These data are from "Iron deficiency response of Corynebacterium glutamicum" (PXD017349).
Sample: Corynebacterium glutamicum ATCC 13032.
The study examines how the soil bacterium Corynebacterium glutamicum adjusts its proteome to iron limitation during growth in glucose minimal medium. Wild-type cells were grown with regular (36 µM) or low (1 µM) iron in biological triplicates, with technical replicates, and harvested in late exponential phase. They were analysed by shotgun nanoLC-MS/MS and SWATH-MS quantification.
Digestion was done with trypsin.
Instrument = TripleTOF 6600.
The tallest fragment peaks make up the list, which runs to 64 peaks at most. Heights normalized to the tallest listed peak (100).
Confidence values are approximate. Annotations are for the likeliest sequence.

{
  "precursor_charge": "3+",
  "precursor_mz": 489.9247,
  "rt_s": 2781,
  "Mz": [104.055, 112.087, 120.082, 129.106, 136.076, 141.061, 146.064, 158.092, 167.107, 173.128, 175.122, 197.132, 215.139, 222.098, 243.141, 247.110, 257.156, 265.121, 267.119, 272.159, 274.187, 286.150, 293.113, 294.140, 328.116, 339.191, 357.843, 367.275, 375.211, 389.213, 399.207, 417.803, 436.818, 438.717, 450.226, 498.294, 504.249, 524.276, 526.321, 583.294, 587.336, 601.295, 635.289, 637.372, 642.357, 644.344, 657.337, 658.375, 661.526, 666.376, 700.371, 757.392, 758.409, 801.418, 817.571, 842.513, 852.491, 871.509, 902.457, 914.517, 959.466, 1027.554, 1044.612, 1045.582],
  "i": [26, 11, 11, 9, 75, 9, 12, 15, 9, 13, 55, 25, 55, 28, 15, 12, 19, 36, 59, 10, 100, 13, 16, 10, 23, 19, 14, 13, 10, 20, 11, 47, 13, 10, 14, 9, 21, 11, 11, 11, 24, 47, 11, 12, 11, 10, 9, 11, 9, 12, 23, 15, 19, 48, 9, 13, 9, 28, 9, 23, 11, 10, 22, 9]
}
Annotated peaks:
- 175.12: y1 +R
- 274.19: y2 +V
- 1044.61: y9
- 587.34: y10++ +E
- 158.09: y1-NH3
- 257.16: y2-NH3
- 642.36: y5-H2O
- 700.37: y6-NH3
- 801.42: y7-NH3
- 914.52: y8-NH3
- 267.12: a2
- 272.16: internal ITG
- 104.06: imm(M)
- 112.09: imm(R-NH3)
- 136.08: imm(Y)
Candidates:
- MYELITGRETVR - 90%
Elemental formula: C63H106N18O20S; Calculated mass: 1466.7551 Da; Intensity explained: 40%; Bond coverage: 4 of 11; Protein: 2-oxoglutarate dehydrogenase E1/E2 component (odhA, Q8NRC3); Precursor neutral mass: 1466.752 Da; Order not fixed by the main ion series: M1-Y2, L4-T10